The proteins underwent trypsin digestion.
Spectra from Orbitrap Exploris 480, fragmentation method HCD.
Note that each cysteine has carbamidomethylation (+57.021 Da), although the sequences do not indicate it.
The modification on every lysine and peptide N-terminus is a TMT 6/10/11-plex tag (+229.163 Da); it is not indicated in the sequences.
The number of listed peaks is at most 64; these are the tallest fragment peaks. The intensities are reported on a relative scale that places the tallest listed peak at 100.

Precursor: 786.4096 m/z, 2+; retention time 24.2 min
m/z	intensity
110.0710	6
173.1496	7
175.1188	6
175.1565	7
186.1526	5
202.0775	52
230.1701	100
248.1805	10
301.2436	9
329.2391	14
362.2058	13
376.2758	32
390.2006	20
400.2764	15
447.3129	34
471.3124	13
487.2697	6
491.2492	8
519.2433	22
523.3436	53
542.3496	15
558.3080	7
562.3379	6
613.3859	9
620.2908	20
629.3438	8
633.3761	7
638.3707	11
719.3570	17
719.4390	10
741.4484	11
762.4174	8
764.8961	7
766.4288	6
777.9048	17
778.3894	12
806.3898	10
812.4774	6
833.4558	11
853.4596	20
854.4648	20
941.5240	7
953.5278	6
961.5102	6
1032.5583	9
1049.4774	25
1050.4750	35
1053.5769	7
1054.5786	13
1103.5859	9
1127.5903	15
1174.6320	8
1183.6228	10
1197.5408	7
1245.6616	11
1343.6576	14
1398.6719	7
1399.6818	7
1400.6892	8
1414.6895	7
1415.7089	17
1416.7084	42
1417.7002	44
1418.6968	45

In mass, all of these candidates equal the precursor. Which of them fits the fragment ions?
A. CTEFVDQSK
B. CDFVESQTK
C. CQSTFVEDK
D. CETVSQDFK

D
b and y ions matched: 4 for A, 2 for B, 3 for C and 12 for D.

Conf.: 99%
Ion assignments: whole tag (230.17); a1 (362.21); y1 (376.28); b1 (390.20); a2 (491.25); b2 (519.24); y2 (523.34); b3 (620.29); y3 (638.37); b4 (719.36); y4 (766.43); b5 (806.39); y5 (853.46); y5 13C (854.46); b7 (1049.48); y7 (1053.58)